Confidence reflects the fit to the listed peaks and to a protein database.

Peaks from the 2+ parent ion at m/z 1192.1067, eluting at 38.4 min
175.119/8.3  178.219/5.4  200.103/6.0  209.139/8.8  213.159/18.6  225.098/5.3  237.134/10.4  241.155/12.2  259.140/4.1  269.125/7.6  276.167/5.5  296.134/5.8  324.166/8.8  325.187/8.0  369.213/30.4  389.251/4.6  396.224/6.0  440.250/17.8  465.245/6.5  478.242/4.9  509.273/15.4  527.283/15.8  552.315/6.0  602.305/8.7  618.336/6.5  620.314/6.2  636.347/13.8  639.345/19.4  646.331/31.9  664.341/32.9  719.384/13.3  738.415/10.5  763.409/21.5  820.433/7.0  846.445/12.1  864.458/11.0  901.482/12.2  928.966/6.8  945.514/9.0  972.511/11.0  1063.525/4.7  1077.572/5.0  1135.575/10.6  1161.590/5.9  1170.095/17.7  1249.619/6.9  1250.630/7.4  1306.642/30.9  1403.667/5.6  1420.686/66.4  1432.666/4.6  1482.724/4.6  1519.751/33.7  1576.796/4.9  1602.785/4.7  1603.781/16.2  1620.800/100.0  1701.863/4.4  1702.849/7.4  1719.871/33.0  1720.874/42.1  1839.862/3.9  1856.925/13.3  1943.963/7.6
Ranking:
* [Delta:H(2)C(2)]-TLQASHVTVNGNYAYVSYITR (90%)
Matched intensity: 87%; From protein: LVIVD repeat protein (Fjoh_2960, A5FFN4); Observed mass: 2382.199 Da
Peaks accounted for: 175.12 = y1; 200.10 = int. QA; 209.14 = int. HV-CO; 213.16 = a2; 225.10 = int. SH; 237.13 = int. HV; 241.16 = b2; 259.14 = y2-NH3; 276.17 = y2; 296.13 = int. ASH; 324.17 = int. SHV; 369.21 = b3; 389.25 = y3; 440.25 = b4; 509.27 = b5-H2O; 527.28 = b5; 552.32 = y4; 636.35 = a6; 639.35 = y5; 646.33 = b6-H2O; 664.34 = b6; 738.42 = y6; 763.41 = b7; 846.45 = b8-H2O; 864.46 = b8; 901.48 = y7; 928.97 = y16 2+; 945.51 = b9-H2O; 972.51 = y8; 1063.53 = y19-NH3 2+; 1077.57 = b10; 1135.58 = y9; 1249.62 = y10; 1250.63 = y10 isotope; 1306.64 = y11; 1403.67 = y12-NH3; 1420.69 = y12; 1482.72 = b14; 1519.75 = y13; 1602.79 = y14-H2O; 1603.78 = y14-NH3; 1620.80 = y14; 1701.86 = y15-H2O; 1702.85 = y15-NH3; 1719.87 = y15; 1720.87 = y15 isotope; 1856.93 = y16; 1943.96 = y17

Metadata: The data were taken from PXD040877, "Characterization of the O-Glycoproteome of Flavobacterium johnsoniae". This sample is of Flavobacterium johnsoniae UW101 origin. Recorded for this sample: strain: UW101; extract: SDS-PAGE gel bands, trypsin digest. The proteins had been digested by trypsin. What were the spectra measured on? Orbitrap Fusion Lumos.